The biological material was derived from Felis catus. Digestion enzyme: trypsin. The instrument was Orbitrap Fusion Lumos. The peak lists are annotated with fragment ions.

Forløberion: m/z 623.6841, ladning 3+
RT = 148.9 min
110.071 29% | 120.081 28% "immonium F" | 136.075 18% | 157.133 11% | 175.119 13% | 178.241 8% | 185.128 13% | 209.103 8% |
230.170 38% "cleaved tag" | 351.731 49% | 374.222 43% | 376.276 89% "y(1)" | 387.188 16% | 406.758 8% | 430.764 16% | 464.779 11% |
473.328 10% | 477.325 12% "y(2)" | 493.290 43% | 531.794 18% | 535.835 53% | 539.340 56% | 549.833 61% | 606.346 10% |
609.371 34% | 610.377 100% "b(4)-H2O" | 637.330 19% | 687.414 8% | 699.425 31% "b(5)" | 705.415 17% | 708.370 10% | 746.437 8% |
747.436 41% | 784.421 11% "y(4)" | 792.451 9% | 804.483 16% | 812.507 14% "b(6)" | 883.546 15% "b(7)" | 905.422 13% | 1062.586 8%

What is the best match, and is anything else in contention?
(tmt)-GVEIALAMAC(cam)FTK(tmt) [99%]